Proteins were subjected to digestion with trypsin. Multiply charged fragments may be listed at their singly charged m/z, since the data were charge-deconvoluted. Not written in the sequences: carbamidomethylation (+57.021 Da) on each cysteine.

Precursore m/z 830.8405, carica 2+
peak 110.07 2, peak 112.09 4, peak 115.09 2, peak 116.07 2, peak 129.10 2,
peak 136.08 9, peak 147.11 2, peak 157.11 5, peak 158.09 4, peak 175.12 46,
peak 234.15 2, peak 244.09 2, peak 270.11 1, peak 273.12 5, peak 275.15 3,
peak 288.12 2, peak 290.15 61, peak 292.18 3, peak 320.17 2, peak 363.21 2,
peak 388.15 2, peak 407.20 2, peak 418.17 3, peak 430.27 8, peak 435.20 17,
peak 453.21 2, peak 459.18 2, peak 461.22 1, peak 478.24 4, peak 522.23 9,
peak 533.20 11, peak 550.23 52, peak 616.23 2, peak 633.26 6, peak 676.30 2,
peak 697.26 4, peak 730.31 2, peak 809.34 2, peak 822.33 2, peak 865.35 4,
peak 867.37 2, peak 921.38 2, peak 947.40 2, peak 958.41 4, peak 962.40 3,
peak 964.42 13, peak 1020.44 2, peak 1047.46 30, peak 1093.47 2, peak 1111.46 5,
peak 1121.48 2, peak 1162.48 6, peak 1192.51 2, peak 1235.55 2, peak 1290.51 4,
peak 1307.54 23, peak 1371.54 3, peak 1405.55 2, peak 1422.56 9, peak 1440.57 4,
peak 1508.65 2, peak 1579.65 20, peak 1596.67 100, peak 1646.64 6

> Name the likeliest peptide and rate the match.
1. RYDDM[Oxidation]PPMYADDR (confidence 99%)

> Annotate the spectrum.
mz,ion
290.15,y2
550.23,b4
175.12,y1
1047.46,y9-CH4SO
1307.54,b11-CH4SO
435.20,b3
964.42,y8
533.20,b4-NH3
1422.56,b12-CH4SO
522.23,a4
136.08,Imm-Y
1162.48,y10-CH4SO
633.26,b5-CH4SO
273.12,y2-NH3
157.11,y1-H2O
1111.46,y9
112.09,Imm-R-NH3
697.26,b5
958.41,b8-CH4SO
1440.57,y12-CH4SO
158.09,y1-NH3
1371.54,b11
292.18,a2
418.17,b3-NH3
867.37,y7
730.31,b6-CH4SO
320.17,b2
822.33,precursor-NH3²⁺
407.20,a3
388.15,y3-NH3
947.40,y8-NH3
1121.48,b9-CH4SO
1192.51,b10-CH4SO
459.18,y4-NH3

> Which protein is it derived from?
RNA-binding protein 4.1 isoform X1 (LOC118275408, A0A2H1V535, Spodoptera frugiperda), residues 194 to 206.

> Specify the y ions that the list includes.
y1, y2, y7, y8 and y9.

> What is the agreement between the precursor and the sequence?
Calc. m/z 830.8401, error +0.4 ppm.